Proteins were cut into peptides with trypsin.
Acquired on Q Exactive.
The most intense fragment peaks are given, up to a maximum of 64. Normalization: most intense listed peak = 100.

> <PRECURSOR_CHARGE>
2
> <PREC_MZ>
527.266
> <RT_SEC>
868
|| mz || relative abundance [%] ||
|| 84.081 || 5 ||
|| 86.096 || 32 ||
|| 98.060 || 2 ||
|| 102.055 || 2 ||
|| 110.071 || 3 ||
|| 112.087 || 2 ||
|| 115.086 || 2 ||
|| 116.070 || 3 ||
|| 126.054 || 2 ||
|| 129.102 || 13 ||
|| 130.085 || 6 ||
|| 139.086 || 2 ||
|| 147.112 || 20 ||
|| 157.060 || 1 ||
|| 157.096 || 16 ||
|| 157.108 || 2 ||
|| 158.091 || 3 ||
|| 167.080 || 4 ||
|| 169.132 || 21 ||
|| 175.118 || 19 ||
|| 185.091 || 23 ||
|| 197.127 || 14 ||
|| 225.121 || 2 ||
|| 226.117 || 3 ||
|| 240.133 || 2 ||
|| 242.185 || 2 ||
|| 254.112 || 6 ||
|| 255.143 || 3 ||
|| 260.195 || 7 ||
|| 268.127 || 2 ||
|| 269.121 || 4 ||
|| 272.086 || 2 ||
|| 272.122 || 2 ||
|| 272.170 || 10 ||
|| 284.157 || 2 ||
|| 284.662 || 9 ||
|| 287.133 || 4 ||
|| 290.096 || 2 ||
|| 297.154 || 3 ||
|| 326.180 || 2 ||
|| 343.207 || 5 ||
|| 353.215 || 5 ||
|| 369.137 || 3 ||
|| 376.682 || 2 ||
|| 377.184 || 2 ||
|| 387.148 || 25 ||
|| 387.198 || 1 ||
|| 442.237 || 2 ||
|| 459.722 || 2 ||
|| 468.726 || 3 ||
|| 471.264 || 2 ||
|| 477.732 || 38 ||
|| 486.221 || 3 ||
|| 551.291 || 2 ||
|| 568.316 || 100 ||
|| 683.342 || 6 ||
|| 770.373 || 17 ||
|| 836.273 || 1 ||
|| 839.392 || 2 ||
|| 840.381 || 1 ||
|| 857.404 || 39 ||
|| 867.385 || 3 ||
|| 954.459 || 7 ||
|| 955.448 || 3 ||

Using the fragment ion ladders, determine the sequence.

The precursor ion (m/z 527.266, charge 2+) has a neutral mass of 1052.517 Da.

Start at 19.018 (water plus a proton) and follow the y series from the C-terminus:
y1 175.118: +156.100 = R
y2 272.170: +97.052 = P
y3 343.207: +71.037 = A
y4 471.264: +128.057 = Q
y5 568.316: +97.052 = P
y6 683.342: +115.026 = D
y7 770.373: +87.031 = S
y8 857.404: +87.031 = S
y9 954.459: +97.055 = P
Step from the final y ion to the whole peptide (MH+): 99.07 = V

b ladder (N-terminus first), start = proton (1.007):
b2 197.127: +196.120 = a gap that may be P + V (this step gives no order)
b3 284.157: +87.030 = S
b5 486.221: +202.064 = a gap that may be A + M, or C + V, or D + S (this step gives no order)

The spectrum matches VPSSDPQAPR, whose calculated mass is 1052.525 Da.

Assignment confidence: 0.99
What each peak is: 112.087 imm R-NH3; 157.096 PS-CO internal; 157.108 y(1)-H2O; 158.091 y(1)-NH3; 167.080 PS-H2O internal; 169.132 a(2); 175.118 y(1); 185.091 PS internal; 197.127 b(2); 226.117 PQ internal; 254.112 PSS-H2O internal; 255.143 y(2)-NH3; 272.086 SSD-H2O internal; 272.122 PSS internal; 272.170 y(2); 284.157 b(3); 284.662 y(5)(2+); 290.096 SSD internal; 297.154 PQA internal; 326.180 y(3)-NH3; 343.207 y(3); 376.682 y(7)-H2O(2+); 387.148 PSSD internal; 468.726 y(9)-H2O(2+); 471.264 y(4); 477.732 y(9)(2+); 486.221 b(5); 551.291 y(5)-NH3; 568.316 y(5); 683.342 y(6); 770.373 y(7); 839.392 y(8)-H2O; 840.381 y(8)-NH3; 857.404 y(8); 954.459 y(9)